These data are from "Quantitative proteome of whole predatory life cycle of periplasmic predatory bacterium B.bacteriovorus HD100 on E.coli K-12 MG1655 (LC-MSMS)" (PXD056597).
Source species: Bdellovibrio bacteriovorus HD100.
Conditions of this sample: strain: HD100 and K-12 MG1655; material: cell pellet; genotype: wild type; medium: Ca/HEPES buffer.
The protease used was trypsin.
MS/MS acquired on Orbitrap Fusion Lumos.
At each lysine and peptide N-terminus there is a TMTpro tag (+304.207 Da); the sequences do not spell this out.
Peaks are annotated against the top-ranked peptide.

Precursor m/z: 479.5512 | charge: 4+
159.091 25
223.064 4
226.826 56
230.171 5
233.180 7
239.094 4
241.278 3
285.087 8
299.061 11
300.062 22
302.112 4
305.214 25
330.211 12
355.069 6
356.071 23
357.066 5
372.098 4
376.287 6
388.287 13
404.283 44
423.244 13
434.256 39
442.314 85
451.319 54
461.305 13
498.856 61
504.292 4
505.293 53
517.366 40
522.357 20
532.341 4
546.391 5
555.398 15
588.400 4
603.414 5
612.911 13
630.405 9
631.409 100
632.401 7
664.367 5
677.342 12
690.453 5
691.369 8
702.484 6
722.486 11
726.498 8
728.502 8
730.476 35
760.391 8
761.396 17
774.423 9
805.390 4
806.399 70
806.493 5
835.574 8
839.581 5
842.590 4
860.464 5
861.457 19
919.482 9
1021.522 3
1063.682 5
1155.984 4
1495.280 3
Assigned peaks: y1 +K = 451.319, y2 2+ +K = 442.314, y3 2+ +I = 498.856, y4 2+ +I = 555.398, y5 2+ +D = 612.911, b1 +E = 434.256, b2 +A = 505.293, b3 +W = 691.369, b4 +D = 806.399, b5 +I = 919.482, W immonium = 159.091, intact tag = 305.214
Candidate sequences:
1. EAWDIIKK (near certain)
Mods: only the fixed ones
Elemental formula: C71[13C]21H150N14[15N]6O22
Calculated monoisotopic mass: 1914.1760 Da
Precursor mass error: -0.2 ppm
Explained intensity: 41%
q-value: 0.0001
Organism: Bdellovibrio bacteriovorus
Observed mass: 1914.176 Da